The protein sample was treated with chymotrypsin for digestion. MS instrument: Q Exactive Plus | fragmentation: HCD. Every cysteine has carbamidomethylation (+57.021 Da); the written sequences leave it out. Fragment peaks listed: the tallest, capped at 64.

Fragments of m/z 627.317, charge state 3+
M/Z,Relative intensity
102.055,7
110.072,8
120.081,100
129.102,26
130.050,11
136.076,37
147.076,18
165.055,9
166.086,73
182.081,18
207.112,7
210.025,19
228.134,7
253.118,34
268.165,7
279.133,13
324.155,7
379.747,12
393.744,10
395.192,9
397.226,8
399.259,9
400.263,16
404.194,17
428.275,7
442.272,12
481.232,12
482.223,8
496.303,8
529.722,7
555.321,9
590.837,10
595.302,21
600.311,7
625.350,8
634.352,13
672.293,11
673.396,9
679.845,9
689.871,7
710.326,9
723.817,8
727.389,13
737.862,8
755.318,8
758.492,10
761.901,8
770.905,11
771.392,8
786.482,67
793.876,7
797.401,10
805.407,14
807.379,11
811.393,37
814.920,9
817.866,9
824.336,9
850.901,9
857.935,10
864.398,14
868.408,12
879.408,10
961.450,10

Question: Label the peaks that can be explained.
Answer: 166.086 [y1]; 253.118 [y2]; 673.396 [b6]; 786.482 [b7]; 393.744 [b7++]; 442.272 [b8++]; 555.321 [b10++]; 590.837 [b11++]; 634.352 [b12++]; 727.389 [b14++]; 770.905 [b15++]; 857.935 [b17++]; 625.350 [b12-H2O++]; 689.871 [b13-H2O++]; 761.901 [b15-H2O++]; 805.407 [b16-H2O++]; 758.492 [a7]; 324.155 [int(PPE)]; 395.192 [int(PPEA)]; 482.223 [int(PPEAS)]; 102.055 [imm. E]; 120.081 [imm. F]

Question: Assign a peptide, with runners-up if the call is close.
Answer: SKRSTLLPPEASEGSSSF
Chance of being right: 0.99

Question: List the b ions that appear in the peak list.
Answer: b6, b7, b8, b10, b11, b12, b14, b15 and b17.